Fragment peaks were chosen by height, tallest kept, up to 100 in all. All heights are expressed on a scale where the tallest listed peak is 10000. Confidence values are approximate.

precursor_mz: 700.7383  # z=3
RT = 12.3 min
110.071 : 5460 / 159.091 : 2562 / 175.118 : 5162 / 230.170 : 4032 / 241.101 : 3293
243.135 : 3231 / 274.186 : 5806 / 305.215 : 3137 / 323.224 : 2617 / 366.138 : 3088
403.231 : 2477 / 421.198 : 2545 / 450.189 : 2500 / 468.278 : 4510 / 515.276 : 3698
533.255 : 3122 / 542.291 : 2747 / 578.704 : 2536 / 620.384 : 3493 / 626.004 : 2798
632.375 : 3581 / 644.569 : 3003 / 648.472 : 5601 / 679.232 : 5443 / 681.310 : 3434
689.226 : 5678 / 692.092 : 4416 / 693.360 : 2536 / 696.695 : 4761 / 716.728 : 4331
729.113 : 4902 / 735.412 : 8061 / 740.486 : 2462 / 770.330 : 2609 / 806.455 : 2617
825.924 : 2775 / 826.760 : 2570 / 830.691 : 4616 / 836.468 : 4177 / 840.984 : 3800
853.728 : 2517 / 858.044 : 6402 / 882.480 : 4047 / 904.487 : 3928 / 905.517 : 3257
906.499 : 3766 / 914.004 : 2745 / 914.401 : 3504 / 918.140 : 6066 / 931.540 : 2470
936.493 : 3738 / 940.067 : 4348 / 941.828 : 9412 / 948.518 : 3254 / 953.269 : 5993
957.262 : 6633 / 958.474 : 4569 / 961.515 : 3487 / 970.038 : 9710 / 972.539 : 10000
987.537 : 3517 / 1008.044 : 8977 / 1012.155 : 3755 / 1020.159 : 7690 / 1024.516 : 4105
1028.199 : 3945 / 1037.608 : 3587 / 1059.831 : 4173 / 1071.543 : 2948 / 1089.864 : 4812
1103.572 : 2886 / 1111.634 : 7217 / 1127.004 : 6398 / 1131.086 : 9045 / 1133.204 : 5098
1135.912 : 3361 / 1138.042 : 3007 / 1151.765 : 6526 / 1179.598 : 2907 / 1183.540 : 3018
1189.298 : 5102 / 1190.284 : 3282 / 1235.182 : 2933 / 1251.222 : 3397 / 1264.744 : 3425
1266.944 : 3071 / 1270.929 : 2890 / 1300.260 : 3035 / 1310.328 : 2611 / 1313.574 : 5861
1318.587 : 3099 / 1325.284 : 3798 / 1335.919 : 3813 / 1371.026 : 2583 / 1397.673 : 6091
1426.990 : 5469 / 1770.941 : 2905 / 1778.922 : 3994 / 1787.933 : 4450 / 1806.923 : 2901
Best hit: [TMTpro]-WMLTLAK[TMTpro]NMEVR (90%)
Formula: C82[13C]14H160N20[15N]4O23S2
Error: +2.4 ppm
Share of listed intensity explained: 10%
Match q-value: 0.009
From protein: 2',3'-cyclic-nucleotide 3'-phosphodiesterase (CNP, P09543)
Organism: Homo sapiens
Residues whose order the peaks leave open: W1-L3, L5-M9
Interpreted peaks:
b3: 735.412
y2: 274.186
y1: 175.118
b4: 836.468
b9-NH3²⁺: 840.984
y8: 1264.744
cleaved tag: 305.215
b10²⁺: 914.004
immonium W: 159.091
y3: 403.231
b5-H2O: 931.540

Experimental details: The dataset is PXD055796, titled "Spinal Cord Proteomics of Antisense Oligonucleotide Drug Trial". Organism: Homo sapiens. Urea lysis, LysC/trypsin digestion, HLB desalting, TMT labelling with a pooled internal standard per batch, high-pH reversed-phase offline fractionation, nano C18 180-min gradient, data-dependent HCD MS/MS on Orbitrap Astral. Recorded for this sample: run type: fraction series; material: spinal cord tissue; extract: high-pH reversed-phase peptide fraction; fraction: 57. The peptides result from digestion with trypsin. Instrument: Orbitrap Astral (fragmentation by HCD).